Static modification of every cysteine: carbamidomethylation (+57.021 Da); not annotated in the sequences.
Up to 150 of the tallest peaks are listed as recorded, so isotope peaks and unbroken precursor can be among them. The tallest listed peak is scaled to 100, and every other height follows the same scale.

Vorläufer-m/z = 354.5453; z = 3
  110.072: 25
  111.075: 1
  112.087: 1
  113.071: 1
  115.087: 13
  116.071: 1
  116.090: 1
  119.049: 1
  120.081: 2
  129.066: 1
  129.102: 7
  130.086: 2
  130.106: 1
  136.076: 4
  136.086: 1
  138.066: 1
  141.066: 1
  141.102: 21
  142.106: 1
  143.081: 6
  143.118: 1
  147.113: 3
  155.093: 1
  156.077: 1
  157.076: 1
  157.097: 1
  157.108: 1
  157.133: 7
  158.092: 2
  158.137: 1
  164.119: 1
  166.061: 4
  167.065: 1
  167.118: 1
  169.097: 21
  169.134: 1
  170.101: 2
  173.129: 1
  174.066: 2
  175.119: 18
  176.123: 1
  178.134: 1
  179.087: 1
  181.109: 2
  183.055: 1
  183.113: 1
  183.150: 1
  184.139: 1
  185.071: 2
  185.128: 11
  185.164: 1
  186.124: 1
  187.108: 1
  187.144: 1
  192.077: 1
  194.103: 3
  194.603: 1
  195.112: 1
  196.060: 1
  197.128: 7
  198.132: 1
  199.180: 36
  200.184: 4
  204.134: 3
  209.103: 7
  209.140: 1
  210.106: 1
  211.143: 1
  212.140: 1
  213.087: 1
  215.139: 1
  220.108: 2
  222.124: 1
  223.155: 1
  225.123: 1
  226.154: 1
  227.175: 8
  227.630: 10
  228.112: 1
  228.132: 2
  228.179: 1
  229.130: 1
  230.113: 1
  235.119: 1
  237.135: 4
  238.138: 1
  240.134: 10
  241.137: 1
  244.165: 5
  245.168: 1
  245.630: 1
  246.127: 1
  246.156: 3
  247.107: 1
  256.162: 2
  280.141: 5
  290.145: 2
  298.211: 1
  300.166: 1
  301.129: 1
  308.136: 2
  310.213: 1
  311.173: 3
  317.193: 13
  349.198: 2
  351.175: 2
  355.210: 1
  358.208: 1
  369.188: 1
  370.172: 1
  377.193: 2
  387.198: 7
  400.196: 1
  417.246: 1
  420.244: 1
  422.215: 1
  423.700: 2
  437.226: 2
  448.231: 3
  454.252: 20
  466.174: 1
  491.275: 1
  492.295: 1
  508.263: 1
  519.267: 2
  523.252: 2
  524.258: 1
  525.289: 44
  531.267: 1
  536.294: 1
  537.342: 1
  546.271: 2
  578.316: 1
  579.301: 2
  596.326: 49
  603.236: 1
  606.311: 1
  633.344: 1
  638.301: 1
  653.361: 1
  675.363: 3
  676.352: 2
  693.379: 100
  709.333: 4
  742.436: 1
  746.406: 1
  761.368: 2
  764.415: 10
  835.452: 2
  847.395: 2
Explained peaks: 175.119 y1; 246.156 y2; 317.193 y3; 454.252 y4; 227.630 y4^2; 525.289 y5; 596.326 y6; 693.379 y7; 764.415 y8; 835.452 y9; 227.175 b2; 298.211 b3; 537.342 b6; 157.108 y1-H2O; 158.092 y1-NH3; 229.130 y2-NH3; 300.166 y3-NH3; 437.226 y4-NH3; 508.263 y5-NH3; 579.301 y6-NH3; 676.352 y7-NH3; 199.180 a2; 115.087 int AA-CO; 141.102 int AP-CO; 143.081 int AA; 157.133 int LA-CO; 169.097 int AP; 181.109 int AH-CO; 185.128 int LA; 209.103 int AH; 240.134 int AAP; 280.141 int AAH; 311.173 int AAPA; 351.175 int AAHA; 377.193 int PAAH; 448.231 int PAAHA; 519.267 int PAAHAA; 110.072 H immonium; 112.087 R-NH3 immonium; 111.075 H immonium iso1; 116.090 int AA-CO iso1; 142.106 int AP-CO iso1; 158.137 int LA-CO iso1; 170.101 int AP iso1; 176.123 y1 iso1; 200.184 a2 iso1; 210.106 int AH iso1; 228.132 y4^2 iso1; 241.137 int AAP iso1
ID: LLAAPAAHAAR
Confidence: 99%
Theoretical neutral mass: 1060.6142 Da
Precursor error: -0.1 ppm
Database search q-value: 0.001

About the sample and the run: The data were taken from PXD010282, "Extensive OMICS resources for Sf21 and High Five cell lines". Species listed for the study: Spodoptera frugiperda and Trichoplusia ni. Sample details: strain: Sf21; material: cells; extract: tryptic peptides, high pH reversed-phase prefractionated; method: MaxQuant Andromeda peak list, HCD FTMS. Proteins were proteolysed with trypsin. Note that fragments of known charge are reported as if singly charged.